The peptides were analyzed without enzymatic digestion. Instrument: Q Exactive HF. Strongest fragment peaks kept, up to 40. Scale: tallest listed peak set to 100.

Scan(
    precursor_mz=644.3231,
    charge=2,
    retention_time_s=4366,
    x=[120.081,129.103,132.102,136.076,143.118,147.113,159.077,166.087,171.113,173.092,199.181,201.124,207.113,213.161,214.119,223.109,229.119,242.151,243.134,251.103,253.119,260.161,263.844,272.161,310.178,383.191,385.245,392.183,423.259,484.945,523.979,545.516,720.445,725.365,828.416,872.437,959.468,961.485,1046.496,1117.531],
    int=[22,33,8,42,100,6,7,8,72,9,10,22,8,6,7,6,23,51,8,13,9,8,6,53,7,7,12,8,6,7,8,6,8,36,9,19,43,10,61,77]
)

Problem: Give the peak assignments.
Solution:
147.113,y(1)
310.178,y(2)
423.259,y(3)
725.365,y(6)
872.437,y(7)
959.468,y(8)
1046.496,y(9)
1117.531,y(10)
171.113,b(2)
242.151,b(3)
129.103,y(1)-18
143.118,a(2)
159.077,internal AS
120.081,imm(F)
136.076,imm(Y)

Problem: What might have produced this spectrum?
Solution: {"AVASSFGNMIYK": "99%"}

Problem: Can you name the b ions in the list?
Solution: b2 and b3.

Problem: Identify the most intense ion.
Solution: The peak at m/z 143.118 comes from a(2), that is, the first 2 residues (AV), charge 1+, minus CO.

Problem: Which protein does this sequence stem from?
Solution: Pantothenate kinase 3 (PANK3, Q9H999), residues 267 to 278.